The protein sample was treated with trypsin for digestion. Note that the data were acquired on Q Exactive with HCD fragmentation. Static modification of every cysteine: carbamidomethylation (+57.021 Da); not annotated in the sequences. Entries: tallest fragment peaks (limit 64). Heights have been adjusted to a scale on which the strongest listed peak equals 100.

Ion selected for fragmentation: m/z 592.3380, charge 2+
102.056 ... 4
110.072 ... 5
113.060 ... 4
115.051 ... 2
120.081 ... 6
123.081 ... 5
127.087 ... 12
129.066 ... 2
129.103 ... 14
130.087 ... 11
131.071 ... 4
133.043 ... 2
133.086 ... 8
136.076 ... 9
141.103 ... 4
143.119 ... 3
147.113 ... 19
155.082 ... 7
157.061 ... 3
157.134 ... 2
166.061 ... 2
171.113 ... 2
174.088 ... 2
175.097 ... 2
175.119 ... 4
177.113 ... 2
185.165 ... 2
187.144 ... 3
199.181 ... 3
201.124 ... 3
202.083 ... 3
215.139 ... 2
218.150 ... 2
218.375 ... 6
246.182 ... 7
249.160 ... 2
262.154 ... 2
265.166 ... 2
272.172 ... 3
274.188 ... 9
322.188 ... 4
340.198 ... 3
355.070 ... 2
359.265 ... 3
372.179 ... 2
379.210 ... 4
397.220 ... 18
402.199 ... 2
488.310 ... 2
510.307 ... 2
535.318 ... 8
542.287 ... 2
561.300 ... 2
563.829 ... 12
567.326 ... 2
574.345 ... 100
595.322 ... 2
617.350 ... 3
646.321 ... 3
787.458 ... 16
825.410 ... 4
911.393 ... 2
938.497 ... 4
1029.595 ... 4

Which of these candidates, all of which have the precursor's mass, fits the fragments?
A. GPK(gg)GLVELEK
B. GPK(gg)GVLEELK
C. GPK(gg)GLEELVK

C, GPK(gg)GLEELVK. Matched b and y ions per candidate: 8 for A, 6 for B and 13 for C.

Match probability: 0.99
Annotation: 102.06 -> E immonium | 127.09 -> a_2 | 129.10 -> y_1-H2O | 130.09 -> y_1-NH3 | 147.11 -> y_1 | 155.08 -> b_2 | 246.18 -> y_2 | 359.27 -> y_3 | 372.18 -> internal LEE | 379.21 -> b_3-H2O | 397.22 -> b_3 | 488.31 -> y_4 | 510.31 -> internal PK(gg)GL | 563.83 -> y_9(2+) | 567.33 -> b_5 | 617.35 -> y_5 | 787.46 -> y_7 | 825.41 -> b_7 | 938.50 -> b_8 | 1029.60 -> y_8